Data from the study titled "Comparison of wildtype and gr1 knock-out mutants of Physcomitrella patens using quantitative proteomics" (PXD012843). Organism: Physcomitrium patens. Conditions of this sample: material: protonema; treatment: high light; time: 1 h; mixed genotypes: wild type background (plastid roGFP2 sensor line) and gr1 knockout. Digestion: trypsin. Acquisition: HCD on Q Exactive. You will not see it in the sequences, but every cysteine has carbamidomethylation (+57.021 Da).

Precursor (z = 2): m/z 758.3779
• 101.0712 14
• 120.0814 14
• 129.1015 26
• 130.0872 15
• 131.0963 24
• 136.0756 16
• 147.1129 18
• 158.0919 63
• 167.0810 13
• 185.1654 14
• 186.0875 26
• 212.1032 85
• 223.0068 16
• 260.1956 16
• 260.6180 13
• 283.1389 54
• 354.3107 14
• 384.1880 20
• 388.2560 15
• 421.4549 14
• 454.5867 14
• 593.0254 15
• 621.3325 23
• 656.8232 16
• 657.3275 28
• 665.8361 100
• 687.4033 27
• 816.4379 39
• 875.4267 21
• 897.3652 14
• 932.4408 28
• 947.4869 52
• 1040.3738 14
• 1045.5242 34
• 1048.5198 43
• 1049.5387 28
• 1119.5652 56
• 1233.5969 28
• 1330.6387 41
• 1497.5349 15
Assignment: NAPNATMEAVEGAIK [confident, 99%]
Modified residues: none
Elemental formula: C63H106N18O23S
Error: +0.9 ppm
Bonds covered: 10 of 14
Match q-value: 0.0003
Protein's organism: Physcomitrium patens
Marked peaks:
147.1129: y1
260.1956: y2
388.2560: y4
687.4033: y7
816.4379: y8
947.4869: y9
1048.5198: y10
1119.5652: y11
1233.5969: y12
665.8361: y13^2
186.0875: b2
283.1389: b3
129.1015: y1-H2O
130.0872: y1-NH3
656.8232: y13-H2O^2
657.3275: y13-NH3^2
158.0919: a2
212.1032: PN internal
384.1880: PNAT internal